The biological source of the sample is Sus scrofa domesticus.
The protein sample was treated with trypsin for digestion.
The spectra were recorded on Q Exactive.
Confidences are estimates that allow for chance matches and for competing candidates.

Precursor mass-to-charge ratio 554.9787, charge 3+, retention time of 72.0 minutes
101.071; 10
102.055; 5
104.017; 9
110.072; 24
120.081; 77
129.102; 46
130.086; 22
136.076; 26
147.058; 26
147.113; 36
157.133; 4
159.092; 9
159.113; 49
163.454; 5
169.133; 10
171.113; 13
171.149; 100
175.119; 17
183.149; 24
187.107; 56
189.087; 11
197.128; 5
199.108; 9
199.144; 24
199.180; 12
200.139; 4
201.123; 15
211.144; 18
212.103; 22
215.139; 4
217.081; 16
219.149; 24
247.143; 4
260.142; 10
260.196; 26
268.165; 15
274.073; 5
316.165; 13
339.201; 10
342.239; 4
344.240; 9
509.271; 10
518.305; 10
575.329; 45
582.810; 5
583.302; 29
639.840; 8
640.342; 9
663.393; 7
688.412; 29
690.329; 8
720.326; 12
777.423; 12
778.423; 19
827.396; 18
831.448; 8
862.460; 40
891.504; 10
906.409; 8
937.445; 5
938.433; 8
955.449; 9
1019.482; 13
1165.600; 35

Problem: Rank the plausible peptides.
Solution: VVSVLPIQHEDWLK
Confidence in the match: high

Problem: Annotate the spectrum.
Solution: 147.113 is y1, 260.196 is y2, 827.396 is y6, 955.449 is y7, 1165.600 is y9, 583.302 is y9 2+, 639.840 is y10 2+, 199.144 is b2, 129.102 is y1-H2O, 130.086 is y1-NH3, 937.445 is y7-H2O, 938.433 is y7-NH3, 268.165 is b3-H2O, 171.149 is a2, 339.201 is internal PIQ, 720.326 is internal PIQHED, 101.071 is Imm-Q, 102.055 is Imm-E, 110.072 is Imm-H, 159.092 is Imm-W, 640.342 is y10 2+ M+1

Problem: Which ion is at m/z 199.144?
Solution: You are looking at b2 at m/z 199.144, which corresponds to the first 2 residues (VV), charge 1+.

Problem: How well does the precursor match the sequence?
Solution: Calc. m/z 554.9786, error +0.1 ppm.